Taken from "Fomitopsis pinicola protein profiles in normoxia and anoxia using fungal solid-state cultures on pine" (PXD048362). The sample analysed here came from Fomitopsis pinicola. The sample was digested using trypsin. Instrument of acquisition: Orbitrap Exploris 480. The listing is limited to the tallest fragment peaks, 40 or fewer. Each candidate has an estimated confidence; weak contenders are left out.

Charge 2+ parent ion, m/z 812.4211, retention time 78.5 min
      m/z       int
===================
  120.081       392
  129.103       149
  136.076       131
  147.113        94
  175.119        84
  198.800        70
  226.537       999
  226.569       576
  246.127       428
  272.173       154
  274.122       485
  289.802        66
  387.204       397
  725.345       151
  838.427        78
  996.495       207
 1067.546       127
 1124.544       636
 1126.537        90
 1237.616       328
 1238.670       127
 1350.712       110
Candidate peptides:
#1 C(cam)LLLGAGTLGC(cam)YVAR 99%
Chemical formula: C70H118N20O20S2
Calculated monoisotopic mass: 1622.8273 Da
Mass error: +0.2 ppm
Bond coverage: 8 of 14
Measured neutral mass: 1622.828 Da
Order taken from the database: C1-L2, G7-T8, G10-A14
Marked peaks:
ion	m/z
immonium Y	136.076
y1	175.119
a2	246.127
b2	274.122
b3	387.204
y6	725.345
y7	838.427
y9	996.495
y10	1067.546
y11	1124.544
y12	1237.616
y13	1350.712